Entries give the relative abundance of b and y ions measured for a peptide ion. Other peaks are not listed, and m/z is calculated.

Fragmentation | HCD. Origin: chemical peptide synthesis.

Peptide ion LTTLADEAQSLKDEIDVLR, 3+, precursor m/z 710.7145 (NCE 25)
175.119;22 <y1> | 215.139;398 <b2> | 288.203;10 <y2> | 316.187;74 <b3> | 387.271;32 <y3> | 429.271;47 <b4> |
494.277;29 <y8++> | 500.308;44 <b5> | 502.298;29 <y4> | 594.335;33 <y10++> | 615.382;26 <y5> | 658.364;35 <y11++> |
693.883;82 <y12++> | 744.425;21 <y6> | 758.404;113 <y13++> | 815.415;15 <b8> | 815.918;434 <y14++> | 851.436;1000 <y15++> |
859.452;36 <y7> | 907.978;420 <y16++> | 958.502;972 <y17++> | 987.547;25 <y8> | 1009.026;207 <y18++> | 1187.663;13 <y10>

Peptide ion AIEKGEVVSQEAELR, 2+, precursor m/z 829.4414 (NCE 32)
175.119;100 <y1> | 185.128;261 <b2> | 288.203;174 <y2> | 314.171;90 <b3> | 417.246;33 <y3> | 442.266;45 <b4> |
488.283;102 <y4> | 499.287;67 <b5> | 617.325;69 <y5> | 628.330;159 <b6> | 672.859;483 <y12++> | 727.398;122 <b7> |
737.381;250 <y13++> | 745.384;79 <y6> | 793.923;33 <y14++> | 826.467;68 <b8> | 832.416;496 <y7> | 931.484;560 <y8> |
1030.553;337 <y9> | 1159.595;194 <y10> | 1170.600;22 <b11> | 1216.617;1000 <y11> | 1344.712;147 <y12> | 1370.680;22 <b13> |
1473.754;106 <y13>

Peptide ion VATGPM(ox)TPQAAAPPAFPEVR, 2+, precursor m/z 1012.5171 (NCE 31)
175.119;45 <y1> | 274.187;68 <y2> | 500.283;262 <y4> | 573.270;25 <b6> | 647.351;92 <y5> | 674.318;58 <b7> |
675.862;27 <y13++> | 718.388;20 <y6> | 726.386;24 <y14++> | 815.441;89 <y7> | 848.430;101 <y16++> | 876.941;34 <y17++> |
912.494;1000 <y8> | 927.464;37 <y18++> | 983.531;296 <y9> | 1041.503;30 <b11> | 1054.568;194 <y10> | 1112.541;62 <b12> |
1125.605;113 <y11> | 1253.664;37 <y12> | 1350.716;851 <y13> | 1451.764;76 <y14>